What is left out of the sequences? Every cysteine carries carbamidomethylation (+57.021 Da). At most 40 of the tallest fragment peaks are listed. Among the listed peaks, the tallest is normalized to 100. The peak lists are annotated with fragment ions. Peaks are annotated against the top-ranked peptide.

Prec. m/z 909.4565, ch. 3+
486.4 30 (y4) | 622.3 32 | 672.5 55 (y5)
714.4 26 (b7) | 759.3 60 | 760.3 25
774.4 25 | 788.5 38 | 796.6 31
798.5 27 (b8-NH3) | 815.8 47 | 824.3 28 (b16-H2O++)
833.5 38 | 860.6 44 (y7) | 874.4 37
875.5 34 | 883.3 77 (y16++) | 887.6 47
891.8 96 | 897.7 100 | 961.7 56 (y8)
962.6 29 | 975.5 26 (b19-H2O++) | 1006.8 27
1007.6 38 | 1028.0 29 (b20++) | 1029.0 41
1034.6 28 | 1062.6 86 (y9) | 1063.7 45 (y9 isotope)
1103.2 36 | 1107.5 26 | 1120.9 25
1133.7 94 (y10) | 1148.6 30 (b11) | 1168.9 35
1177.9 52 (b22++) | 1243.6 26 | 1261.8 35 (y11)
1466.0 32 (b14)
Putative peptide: SK[Label:13C(6)15N(2)]GGNYVTFGEFGLQATTTSWITSR[Label:13C(6)15N(4)]
Confidence in the match: 99%
Modifications: a heavy SILAC label on K2 and a heavy SILAC label on R25; Formula: C109[13C]12H182N26[15N]6O39; Theoretical neutral mass: 2725.3467 Da; Share of listed intensity explained: 46%; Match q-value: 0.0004; From protein: Large ribosomal subunit protein uL16 (rplP, A6QJ85); Measured neutral mass: 2725.348 Da; Residues the ladder does not order: S1-V7, T8-F9, G10-E11, F12-L14, T19-S20, T23-R25

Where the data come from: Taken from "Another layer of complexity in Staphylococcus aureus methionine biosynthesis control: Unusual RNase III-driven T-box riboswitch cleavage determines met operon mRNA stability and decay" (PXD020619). The origin of the sample is Staphylococcus aureus subsp. aureus str. Newman. Experimental condition: strain: Newman; material: cells; medium: chemically defined medium without methionine; treatment: methionine addition after methionine deprivation; dose: 10 mM methionine. enzyme=trypsin. Low-resolution MS/MS; allow 0.5 m/z on fragment masses.